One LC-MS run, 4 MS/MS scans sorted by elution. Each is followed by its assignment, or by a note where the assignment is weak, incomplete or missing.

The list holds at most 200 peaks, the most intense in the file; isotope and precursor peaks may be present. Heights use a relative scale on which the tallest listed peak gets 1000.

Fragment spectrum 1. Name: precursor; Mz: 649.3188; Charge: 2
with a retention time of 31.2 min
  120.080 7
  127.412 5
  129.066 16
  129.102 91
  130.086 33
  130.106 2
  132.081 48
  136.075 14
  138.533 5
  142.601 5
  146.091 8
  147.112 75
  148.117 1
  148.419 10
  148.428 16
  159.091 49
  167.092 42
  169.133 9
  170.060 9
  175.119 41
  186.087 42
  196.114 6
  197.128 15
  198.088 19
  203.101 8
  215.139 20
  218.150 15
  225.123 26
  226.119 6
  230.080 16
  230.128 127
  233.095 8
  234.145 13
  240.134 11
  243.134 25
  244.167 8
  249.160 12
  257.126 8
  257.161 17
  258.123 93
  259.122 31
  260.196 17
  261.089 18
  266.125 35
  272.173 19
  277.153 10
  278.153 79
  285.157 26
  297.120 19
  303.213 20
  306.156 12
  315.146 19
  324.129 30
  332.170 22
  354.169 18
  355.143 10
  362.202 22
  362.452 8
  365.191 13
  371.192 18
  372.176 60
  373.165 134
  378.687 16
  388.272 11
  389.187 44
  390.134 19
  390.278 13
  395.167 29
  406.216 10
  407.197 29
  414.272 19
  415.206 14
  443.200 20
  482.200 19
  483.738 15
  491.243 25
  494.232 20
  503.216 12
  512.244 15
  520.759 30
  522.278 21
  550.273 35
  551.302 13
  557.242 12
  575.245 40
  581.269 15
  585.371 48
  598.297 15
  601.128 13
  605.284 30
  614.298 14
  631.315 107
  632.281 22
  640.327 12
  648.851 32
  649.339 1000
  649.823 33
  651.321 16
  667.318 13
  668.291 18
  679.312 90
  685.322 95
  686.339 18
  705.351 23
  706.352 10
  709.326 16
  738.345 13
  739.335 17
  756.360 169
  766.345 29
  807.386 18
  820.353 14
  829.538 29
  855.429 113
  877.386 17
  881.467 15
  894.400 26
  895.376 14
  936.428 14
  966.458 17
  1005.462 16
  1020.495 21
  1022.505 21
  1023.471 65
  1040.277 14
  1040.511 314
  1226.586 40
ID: AWGQVAH(+57.02)ESQK
Probability: 90%
Could also be: none close
Modified residues: carbamidomethylation on H7; Calculated mass: 1296.6211 Da; Precursor neutral mass: 1296.623 Da; Residues whose order the peaks leave open: none
Peak labels: y1-H2O at 129.10 | y1-NH3 at 130.09 | y1-H2O 13C at 130.11 | y1 at 147.11 | y1 13C at 148.12 | W immonium at 159.09 | int(GQ) at 186.09 | a2 at 230.13 | y2-H2O at 257.16 | b2 at 258.12 | int(AH(+57.02)) at 266.13 | int(GQV) at 285.16 | b3 at 315.15 | int(H(+57.02)E) at 324.13 | y3 at 362.20 | int(VAH(+57.02)) at 365.19 | y6++ at 378.69 | int(AH(+57.02)E) at 395.17 | a4 at 415.21 | b4 at 443.20 | int(AH(+57.02)ES) at 482.20 | y8-NH3++ at 483.74 | y4 at 491.24 | int(VAH(+57.02)E) at 494.23 | y9-NH3++ at 512.24 | y9++ at 520.76 | y10-NH3++ at 605.28 | y5-H2O at 667.32 | y5-NH3 at 668.29 | y5 at 685.32 | y6-H2O at 738.35 | y6-NH3 at 739.34 | y6 at 756.36 | b7 at 807.39 | y7 at 855.43 | b8 at 936.43 | y8-NH3 at 966.46 | b9-H2O at 1005.46 | y9-H2O at 1022.51 | b9 at 1023.47 | y9 at 1040.51 | y10 at 1226.59

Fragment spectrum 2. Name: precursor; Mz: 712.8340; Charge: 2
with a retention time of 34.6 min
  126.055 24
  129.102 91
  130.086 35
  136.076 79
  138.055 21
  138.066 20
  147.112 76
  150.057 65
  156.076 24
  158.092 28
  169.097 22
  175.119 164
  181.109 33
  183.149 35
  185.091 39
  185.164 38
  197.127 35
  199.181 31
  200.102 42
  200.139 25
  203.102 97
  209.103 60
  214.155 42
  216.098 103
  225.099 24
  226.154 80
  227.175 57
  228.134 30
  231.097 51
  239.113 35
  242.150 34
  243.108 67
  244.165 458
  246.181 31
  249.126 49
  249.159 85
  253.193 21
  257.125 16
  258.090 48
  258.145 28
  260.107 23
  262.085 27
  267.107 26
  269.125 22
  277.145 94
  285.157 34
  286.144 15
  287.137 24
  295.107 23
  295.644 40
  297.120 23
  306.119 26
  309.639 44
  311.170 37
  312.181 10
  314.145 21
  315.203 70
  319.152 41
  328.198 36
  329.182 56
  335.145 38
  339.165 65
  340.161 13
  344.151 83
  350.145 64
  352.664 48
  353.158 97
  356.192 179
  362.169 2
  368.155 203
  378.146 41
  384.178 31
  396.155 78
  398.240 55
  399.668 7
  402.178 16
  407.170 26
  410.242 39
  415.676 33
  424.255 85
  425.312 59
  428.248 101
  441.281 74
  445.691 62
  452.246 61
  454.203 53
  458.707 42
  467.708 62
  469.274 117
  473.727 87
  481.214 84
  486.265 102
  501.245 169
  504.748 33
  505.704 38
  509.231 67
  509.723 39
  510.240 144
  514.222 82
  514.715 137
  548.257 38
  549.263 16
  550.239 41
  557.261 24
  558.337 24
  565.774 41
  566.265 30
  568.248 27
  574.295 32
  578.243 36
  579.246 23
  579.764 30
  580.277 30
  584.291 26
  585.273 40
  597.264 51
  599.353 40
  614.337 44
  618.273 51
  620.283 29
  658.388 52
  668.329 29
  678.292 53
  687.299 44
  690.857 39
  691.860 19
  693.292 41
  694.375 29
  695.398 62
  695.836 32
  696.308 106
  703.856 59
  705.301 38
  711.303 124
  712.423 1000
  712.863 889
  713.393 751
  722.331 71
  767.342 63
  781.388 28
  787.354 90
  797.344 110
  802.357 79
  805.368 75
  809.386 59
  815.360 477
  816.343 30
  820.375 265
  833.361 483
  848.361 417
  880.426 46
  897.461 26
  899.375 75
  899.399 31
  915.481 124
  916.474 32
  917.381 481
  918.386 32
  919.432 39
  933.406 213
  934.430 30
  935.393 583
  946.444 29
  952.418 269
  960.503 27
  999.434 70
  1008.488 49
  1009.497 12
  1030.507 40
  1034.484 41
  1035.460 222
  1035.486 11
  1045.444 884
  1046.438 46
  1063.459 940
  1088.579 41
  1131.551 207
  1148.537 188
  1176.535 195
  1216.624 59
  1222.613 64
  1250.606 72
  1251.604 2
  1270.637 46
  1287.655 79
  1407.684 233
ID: TEHTQNHSQIVM
Probability: 99%
Could also be: none close
Modified residues: none; Calculated mass: 1423.6514 Da; Precursor neutral mass: 1423.653 Da; Residues whose order the peaks leave open: T1-E2, T4-Q5, N6-H7
Peak labels: y1 at 150.06 | a2 at 203.10 | b2 at 231.10 | y2 at 249.13 | int(SQI-H2O) at 311.17 | int(SQI) at 329.18 | int(HSQ-H2O) at 335.15 | a3 at 340.16 | b3-H2O at 350.15 | int(HSQ) at 353.16 | b3 at 368.16 | b7-H2O++ at 415.68 | int(SQIV) at 428.25 | int(HTQN) at 481.21 | b10-H2O++ at 579.76 | b5 at 597.26 | b6-H2O at 693.29 | b7 at 848.36 | b8-H2O at 917.38 | b8-H2O 13C at 918.39 | b8 at 935.39 | a9 at 1035.46 | b9-H2O at 1045.44 | b9 at 1063.46 | a10 at 1148.54 | b10 at 1176.54

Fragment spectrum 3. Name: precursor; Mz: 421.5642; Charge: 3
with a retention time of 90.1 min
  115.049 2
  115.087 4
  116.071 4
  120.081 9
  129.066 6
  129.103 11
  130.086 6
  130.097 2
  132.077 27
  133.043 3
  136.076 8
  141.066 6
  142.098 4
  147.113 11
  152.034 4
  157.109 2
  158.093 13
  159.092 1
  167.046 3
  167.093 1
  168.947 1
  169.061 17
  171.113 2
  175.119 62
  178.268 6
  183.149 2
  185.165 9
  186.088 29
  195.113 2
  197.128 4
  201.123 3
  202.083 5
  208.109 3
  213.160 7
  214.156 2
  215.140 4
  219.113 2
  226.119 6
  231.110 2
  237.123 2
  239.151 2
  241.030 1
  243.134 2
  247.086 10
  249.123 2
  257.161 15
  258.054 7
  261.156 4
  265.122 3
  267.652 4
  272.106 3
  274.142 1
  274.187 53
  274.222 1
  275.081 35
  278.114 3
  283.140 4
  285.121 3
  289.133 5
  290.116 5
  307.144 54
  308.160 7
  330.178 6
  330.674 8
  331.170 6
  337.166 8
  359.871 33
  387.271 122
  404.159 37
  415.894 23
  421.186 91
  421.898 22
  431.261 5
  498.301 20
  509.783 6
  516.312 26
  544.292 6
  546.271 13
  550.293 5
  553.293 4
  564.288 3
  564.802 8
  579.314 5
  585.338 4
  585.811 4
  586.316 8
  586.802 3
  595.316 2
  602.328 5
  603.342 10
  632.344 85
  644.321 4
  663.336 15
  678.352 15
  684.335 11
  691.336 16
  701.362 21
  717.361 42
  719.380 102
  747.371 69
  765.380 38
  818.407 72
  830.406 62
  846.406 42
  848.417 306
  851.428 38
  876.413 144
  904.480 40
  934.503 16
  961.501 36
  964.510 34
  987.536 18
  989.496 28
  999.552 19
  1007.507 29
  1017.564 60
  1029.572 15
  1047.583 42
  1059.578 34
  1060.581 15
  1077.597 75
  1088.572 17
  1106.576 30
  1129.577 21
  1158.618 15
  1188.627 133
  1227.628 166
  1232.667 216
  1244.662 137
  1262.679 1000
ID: no peptide assigned
Precursor neutral mass: 1261.671 Da

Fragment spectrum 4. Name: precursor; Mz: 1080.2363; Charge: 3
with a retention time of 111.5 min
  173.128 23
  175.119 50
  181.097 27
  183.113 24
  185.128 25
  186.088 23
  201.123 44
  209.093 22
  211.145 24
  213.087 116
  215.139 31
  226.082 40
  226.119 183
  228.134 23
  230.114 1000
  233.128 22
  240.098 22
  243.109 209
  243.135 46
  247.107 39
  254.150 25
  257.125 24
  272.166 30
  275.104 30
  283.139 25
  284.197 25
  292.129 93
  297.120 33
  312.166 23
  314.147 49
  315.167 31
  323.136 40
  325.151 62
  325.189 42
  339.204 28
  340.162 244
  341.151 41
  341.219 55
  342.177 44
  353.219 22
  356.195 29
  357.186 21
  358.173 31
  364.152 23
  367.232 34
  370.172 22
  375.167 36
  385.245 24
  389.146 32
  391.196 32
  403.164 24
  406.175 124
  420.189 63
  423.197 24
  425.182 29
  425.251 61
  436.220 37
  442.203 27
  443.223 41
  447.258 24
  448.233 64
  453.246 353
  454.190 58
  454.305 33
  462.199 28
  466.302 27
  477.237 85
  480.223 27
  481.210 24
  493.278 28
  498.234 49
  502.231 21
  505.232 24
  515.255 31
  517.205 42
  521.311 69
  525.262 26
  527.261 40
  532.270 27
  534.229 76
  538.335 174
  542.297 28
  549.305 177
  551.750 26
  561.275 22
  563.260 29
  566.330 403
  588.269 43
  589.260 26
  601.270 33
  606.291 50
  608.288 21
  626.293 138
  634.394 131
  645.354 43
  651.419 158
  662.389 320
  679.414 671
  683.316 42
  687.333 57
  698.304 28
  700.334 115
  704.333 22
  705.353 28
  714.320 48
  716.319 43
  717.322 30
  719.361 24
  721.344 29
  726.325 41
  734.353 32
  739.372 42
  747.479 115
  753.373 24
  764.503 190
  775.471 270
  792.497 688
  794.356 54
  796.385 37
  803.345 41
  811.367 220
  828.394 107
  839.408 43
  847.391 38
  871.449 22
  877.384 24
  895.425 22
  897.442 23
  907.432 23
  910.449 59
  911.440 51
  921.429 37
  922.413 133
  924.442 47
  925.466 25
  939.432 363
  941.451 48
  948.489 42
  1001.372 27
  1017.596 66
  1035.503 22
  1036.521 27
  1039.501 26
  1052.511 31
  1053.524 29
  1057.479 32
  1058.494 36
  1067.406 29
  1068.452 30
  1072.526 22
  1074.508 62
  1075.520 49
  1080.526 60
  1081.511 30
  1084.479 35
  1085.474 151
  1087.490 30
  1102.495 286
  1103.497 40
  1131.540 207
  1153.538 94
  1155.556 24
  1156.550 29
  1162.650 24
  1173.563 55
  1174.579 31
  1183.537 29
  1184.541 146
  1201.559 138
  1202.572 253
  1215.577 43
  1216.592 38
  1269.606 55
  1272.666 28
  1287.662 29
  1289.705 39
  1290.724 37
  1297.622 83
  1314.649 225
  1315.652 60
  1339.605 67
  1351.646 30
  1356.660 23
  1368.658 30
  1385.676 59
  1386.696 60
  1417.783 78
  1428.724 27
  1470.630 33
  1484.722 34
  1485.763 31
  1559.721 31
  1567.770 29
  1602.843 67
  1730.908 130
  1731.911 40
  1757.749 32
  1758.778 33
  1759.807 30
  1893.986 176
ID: LPQNLLLPQGSQQGQQYVLAVTVNQYQPN
Probability: 90%
Could also be: none close
Modified residues: none; Calculated mass: 3237.6782 Da; Precursor neutral mass: 3237.687 Da; Residues whose order the peaks leave open: L1-P2, P8-Q9, G10-Q12, G14-Q15, V18-Y26, P28-N29
Peak labels: b2 at 211.15 | y2-NH3 at 213.09 | y2 at 230.11 | int(PQG) at 283.14 | int(VLA) at 284.20 | int(QQG) at 314.15 | int(TVN) at 315.17 | b3 at 339.20 | y3-H2O at 340.16 | y3-NH3 at 341.15 | int(NLL) at 341.22 | int(VNQ) at 342.18 | int(QNL) at 356.20 | y3 at 358.17 | int(PQGS) at 370.17 | int(LAVT) at 385.25 | int(QYV) at 391.20 | int(NQY) at 406.18 | int(QQY) at 420.19 | a4 at 425.25 | b4-NH3 at 436.22 | int(QQGQ) at 442.20 | int(TVNQ) at 443.22 | int(YVLA) at 447.26 | b4 at 453.25 | int(NLLL) at 454.31 | int(PQGSQ) at 498.23 | int(NQYQ) at 534.23 | a5 at 538.34 | b5-NH3 at 549.31 | b5 at 566.33 | int(PQGSQQ) at 626.29 | a6 at 651.42 | b6-NH3 at 662.39 | b6 at 679.41 | a7 at 764.50 | b7-NH3 at 775.47 | b7 at 792.50 | b9 at 1017.60 | b12 at 1289.71 | b13 at 1417.78 | b15 at 1602.84 | b16 at 1730.91 | b16 13C at 1731.91 | b17 at 1893.99

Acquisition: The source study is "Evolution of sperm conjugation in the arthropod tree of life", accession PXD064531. Spermatostyles microdissected from seminal vesicles, sperm removed, solubilised in Laemmli buffer, separated by SDS-PAGE into 4 slices, in-gel trypsin digestion; nanoLC C18 90 min gradient on Orbitrap Fusion Lumos, data-dependent top-20 CID MS/MS. Sample details: organism: Cuerna striata; material: spermatostyles (pooled from several males); extract: SDS-PAGE gel slice, in-gel tryptic digest; fraction: gel slice 3. The protease here was trypsin. Measurements were performed with Orbitrap Fusion Lumos as the instrument.